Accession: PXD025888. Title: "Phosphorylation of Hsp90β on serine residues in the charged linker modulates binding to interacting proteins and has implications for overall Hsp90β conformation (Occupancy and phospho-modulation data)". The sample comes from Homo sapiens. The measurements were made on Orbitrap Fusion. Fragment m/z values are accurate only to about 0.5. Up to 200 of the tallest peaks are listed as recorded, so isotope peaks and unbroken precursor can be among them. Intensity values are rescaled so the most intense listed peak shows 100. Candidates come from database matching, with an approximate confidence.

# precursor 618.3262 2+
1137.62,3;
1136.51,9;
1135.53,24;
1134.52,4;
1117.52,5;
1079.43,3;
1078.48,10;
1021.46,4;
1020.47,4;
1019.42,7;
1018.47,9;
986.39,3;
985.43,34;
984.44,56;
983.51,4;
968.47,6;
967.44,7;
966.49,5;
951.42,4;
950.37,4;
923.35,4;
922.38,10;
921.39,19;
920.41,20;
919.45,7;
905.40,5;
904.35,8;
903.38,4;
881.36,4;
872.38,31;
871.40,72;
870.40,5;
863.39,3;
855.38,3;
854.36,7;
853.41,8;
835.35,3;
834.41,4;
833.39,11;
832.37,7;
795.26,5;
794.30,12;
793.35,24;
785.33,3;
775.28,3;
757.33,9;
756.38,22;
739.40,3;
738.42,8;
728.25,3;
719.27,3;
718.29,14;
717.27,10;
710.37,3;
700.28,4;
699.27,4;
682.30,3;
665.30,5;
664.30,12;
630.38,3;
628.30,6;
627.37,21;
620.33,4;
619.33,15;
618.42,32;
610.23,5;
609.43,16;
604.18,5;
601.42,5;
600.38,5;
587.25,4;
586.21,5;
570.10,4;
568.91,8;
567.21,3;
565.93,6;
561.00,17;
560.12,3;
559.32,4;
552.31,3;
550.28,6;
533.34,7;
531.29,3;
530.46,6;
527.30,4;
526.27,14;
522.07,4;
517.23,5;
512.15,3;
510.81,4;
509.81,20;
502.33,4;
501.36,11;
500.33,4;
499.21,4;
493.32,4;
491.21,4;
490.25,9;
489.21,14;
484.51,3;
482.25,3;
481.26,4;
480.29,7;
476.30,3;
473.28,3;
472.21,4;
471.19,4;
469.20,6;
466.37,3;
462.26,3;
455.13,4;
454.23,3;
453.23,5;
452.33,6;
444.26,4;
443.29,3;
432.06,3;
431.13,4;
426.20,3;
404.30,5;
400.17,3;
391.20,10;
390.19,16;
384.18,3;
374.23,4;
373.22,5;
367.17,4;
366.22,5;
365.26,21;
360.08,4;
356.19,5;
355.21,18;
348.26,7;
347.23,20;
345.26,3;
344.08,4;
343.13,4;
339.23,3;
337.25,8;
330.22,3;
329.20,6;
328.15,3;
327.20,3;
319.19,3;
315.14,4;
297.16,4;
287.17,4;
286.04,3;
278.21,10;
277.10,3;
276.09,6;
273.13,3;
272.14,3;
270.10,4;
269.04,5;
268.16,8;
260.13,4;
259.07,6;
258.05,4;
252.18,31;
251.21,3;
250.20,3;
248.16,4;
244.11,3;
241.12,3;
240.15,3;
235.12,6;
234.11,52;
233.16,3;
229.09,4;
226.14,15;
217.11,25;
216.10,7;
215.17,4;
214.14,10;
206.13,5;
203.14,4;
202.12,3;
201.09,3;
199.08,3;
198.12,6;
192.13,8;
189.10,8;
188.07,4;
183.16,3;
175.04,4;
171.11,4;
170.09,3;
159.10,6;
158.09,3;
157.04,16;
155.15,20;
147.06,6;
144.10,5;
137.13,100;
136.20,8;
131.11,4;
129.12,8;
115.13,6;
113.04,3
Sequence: DK[Label:13C(6)15N(2)]LDETGNSLK[Label:13C(6)15N(2)]
Estimated confidence: 99%
Competing matches: none found
Mods: a heavy SILAC label on K2 and a heavy SILAC label on K11
Monoisotopic mass: 1234.6376 Da
Error: +0.2 ppm
Matched intensity: 38%
Observed mass: 1234.638 Da
Residues the ladder does not order: G7-N8
Peak annotations: {"155.15": "y1", "268.16": "y2", "355.21": "y3", "526.27": "y5", "627.37": "y6", "756.38": "y7", "871.40": "y8", "984.44": "y9", "561.00": "y10 2+", "252.18": "b2", "365.26": "b3", "480.29": "b4", "710.37": "b6", "881.36": "b8", "137.13": "y1-H2O", "738.42": "y7-H2O", "966.49": "y9-H2O", "234.11": "b2-H2O", "347.23": "b3-H2O", "462.26": "b4-H2O", "863.39": "b8-H2O", "951.42": "b9-NH3", "337.25": "a3 or y3-H2O", "356.19": "y3 isotope", "366.22": "b3 isotope", "527.30": "y5 isotope", "628.30": "y6 isotope", "757.33": "y7 isotope", "872.38": "y8 isotope", "985.43": "y9 isotope"}